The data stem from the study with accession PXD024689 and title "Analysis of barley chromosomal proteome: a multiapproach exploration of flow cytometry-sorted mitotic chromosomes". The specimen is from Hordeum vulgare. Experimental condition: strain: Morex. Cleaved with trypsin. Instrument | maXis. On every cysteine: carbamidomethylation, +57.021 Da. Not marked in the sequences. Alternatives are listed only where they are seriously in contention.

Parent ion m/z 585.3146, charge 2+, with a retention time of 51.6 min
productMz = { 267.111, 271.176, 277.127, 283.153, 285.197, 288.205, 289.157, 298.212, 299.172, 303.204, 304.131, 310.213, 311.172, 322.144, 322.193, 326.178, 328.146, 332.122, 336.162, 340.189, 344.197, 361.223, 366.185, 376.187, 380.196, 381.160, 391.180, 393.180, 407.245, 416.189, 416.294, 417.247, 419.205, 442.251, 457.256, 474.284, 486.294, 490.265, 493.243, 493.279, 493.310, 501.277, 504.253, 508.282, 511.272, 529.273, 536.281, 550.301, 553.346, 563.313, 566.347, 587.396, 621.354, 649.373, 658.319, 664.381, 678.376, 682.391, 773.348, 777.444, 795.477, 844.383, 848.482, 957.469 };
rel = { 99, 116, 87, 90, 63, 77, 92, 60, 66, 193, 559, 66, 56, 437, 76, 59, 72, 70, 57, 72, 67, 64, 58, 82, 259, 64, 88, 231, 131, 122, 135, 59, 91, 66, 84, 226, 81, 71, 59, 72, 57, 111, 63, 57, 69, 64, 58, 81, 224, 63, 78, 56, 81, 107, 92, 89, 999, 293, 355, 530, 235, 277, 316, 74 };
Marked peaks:
y2-NH3: 271.176
y2: 288.205
b3-H2O: 304.131
b3: 322.144
internal GFW: 391.180
b4: 393.180
y3-NH3: 457.256
y3: 474.284
y4: 621.354
y5: 678.376
y6: 777.444
y7: 848.482
Interpretation: ASYAVGFWIR
Match confidence: very high
PTMs: none
Monoisotopic mass: 1168.6029 Da
Precursor mass error: +10.0 ppm
Intensity explained: 42%
Protein: Gamma carbonic anhydrase (LOC123407841, A0A287VNY5)
Residues whose order the peaks leave open: A1-Y3, I9-R10